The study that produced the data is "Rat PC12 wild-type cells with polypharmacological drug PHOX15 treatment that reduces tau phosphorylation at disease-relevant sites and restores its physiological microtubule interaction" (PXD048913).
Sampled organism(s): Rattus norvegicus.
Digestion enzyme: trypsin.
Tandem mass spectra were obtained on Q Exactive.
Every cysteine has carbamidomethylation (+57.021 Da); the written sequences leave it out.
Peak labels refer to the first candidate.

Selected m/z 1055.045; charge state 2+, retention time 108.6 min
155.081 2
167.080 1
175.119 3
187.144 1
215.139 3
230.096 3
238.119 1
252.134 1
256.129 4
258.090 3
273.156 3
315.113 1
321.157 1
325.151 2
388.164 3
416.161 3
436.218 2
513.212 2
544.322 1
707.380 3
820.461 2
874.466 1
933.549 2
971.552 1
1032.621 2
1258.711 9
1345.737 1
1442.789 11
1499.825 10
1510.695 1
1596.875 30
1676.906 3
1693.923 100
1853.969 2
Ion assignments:
175.119,y1
544.322,y4
707.380,y5
820.461,y6
933.549,y7
1032.621,y8
1258.711,y10
1345.737,y11
1442.789,y12
1499.825,y13
1596.875,y14
1693.923,y15
1853.969,y16
256.129,b3
416.161,b4
513.212,b5
1676.906,y15-NH3
238.119,b3-H2O
388.164,a4
155.081,internal-GP
230.096,internal-PC-CO
252.134,internal-PPG
258.090,internal-PC
315.113,internal-GPC
436.218,internal-PPGPS
Hits:
* TGPCPPGPSPEVIIYQQLR, 99%
Calculated mass: 2108.0725 Da; Share of listed intensity explained: 94%; Observed mass: 2108.075 Da